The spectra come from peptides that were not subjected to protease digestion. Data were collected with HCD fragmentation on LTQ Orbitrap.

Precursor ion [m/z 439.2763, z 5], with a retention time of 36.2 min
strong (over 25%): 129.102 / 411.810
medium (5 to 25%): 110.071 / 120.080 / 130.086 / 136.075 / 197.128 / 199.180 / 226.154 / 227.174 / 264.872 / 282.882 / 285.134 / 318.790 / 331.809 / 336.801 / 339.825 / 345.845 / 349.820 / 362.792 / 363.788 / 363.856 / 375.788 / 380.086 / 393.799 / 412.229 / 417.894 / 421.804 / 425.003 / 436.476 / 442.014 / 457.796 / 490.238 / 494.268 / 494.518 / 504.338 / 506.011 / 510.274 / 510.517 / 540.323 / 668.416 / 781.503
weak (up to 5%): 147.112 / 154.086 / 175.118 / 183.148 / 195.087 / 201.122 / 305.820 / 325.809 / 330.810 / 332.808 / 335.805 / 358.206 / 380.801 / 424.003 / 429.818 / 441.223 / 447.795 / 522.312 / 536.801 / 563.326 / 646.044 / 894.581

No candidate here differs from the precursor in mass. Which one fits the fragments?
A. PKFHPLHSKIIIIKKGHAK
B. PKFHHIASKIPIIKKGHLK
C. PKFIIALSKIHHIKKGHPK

Option A: PKFHPLHSKIIIIKKGHAK. Matched b and y ions stand at 11 for A, 3 for B and 2 for C.

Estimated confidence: 0.99
Interpreted peaks: 110.07 [imm H], 120.08 [imm F], 129.10 [y1-H2O], 130.09 [y1-NH3], 147.11 [y1], 201.12 [y2-NH3], 226.15 [b2], 358.21 [b9 3+], 412.23 [y4], 447.80 [y8 2+], 504.34 [y9 2+], 536.80 [b9 2+], 540.32 [y5], 668.42 [y6], 781.50 [y7], 894.58 [y8]